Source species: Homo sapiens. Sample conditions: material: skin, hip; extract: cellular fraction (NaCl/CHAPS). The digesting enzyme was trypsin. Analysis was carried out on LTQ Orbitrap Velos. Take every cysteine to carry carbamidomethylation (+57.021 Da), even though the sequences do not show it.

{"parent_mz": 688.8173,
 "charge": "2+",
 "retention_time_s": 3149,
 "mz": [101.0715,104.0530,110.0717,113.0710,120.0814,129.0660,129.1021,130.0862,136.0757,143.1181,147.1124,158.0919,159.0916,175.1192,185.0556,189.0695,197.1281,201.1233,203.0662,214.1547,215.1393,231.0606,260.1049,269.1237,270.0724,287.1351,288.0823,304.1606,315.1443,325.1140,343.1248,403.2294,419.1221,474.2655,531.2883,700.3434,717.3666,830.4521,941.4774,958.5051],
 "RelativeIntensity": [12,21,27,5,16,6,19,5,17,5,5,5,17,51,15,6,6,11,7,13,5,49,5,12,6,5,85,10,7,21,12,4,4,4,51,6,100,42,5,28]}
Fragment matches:
* 101.0715 = immonium Q
* 104.0530 = immonium M
* 129.0660 = internal GA
* 158.0919 = y1-NH3
* 159.0916 = immonium W
* 175.1192 = y1
* 189.0695 = internal GM
* 203.0662 = a2
* 231.0606 = b2
* 260.1049 = internal MQ
* 270.0724 = b3-H2O
* 287.1351 = y2-NH3
* 288.0823 = b3
* 304.1606 = y2
* 315.1443 = internal WGA
* 403.2294 = y3
* 419.1221 = b4
* 474.2655 = y4
* 531.2883 = y5
* 700.3434 = y6-NH3
* 717.3666 = y6
* 830.4521 = y7
* 941.4774 = y8-NH3
* 958.5051 = y8
Plausible peptides:
* DDGMQIWGAVER (prob. 0.99)
Modifications: none; Formula: C58H89N17O20S; Precursor mass error: +0.7 ppm; Intensity explained: 73%; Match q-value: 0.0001; Organism: Homo sapiens; Order not shown by the fragments: none